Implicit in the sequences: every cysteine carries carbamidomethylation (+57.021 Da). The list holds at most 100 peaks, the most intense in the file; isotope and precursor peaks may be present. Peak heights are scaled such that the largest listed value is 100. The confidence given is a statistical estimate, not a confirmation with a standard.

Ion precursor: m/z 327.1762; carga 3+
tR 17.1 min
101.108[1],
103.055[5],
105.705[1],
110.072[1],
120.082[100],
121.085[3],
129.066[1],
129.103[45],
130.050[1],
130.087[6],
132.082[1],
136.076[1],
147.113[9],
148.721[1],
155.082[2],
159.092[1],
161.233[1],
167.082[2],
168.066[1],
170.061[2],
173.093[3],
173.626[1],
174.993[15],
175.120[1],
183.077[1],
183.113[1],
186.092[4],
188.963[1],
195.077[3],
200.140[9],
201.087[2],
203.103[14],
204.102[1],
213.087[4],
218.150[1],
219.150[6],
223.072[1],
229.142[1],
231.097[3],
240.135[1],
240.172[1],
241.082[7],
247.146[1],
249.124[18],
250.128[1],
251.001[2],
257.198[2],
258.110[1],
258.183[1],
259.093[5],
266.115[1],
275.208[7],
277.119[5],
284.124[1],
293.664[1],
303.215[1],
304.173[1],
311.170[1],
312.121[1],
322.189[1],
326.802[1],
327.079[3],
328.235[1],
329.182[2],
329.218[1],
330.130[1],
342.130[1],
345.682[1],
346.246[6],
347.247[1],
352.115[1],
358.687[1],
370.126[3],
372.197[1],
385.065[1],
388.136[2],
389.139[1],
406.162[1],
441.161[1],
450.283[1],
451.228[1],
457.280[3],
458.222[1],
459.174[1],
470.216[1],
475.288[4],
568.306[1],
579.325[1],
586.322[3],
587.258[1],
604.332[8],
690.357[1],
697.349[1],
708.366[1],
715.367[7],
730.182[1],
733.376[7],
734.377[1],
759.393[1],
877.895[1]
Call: VFEEEAKK
Confidence: 99%
Next best: n/a
Formula: C44H70N10O15 | Precursor error: +4.6 ppm | Backbone bonds with an ion: 6 of 7 | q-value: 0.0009 | Observed mass: 978.507 Da
Interpreted peaks:
101.108 immonium K
120.082 immonium F
121.085 immonium F isotope
129.103 y1-H2O
130.087 y1-NH3
147.113 y1
173.093 internal-EA-CO
173.626 y3++
183.077 internal-EA-H2O
200.140 internal-AK
201.087 internal-EA
219.150 a2
229.142 y4-H2O++
231.097 internal-EE-CO
241.082 internal-EE-H2O
247.146 b2
249.124 internal-FE-CO
250.128 internal-FE-CO isotope
257.198 y2-H2O
258.183 y2-NH3
259.093 internal-EE
275.208 y2
277.119 internal-FE
293.664 y5-H2O++
311.170 internal-EAK-H2O
312.121 internal-EEA-H2O
328.235 y3-H2O
329.182 internal-EAK
329.218 y3-NH3
330.130 internal-EEA
346.246 y3
347.247 y3 isotope
370.126 internal-EEE-H2O
388.136 internal-EEE
389.139 internal-EEE isotope
406.162 internal-FEE
457.280 y4-H2O
458.222 internal-EEAK
459.174 internal-EEEA
475.288 y4
586.322 y5-H2O
604.332 y5
715.367 y6-H2O
733.376 y6
734.377 y6 isotope

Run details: Conditions of this sample: material: cell pellet. Digested with trypsin. The mass spectrometer used for acquisition was Q Exactive.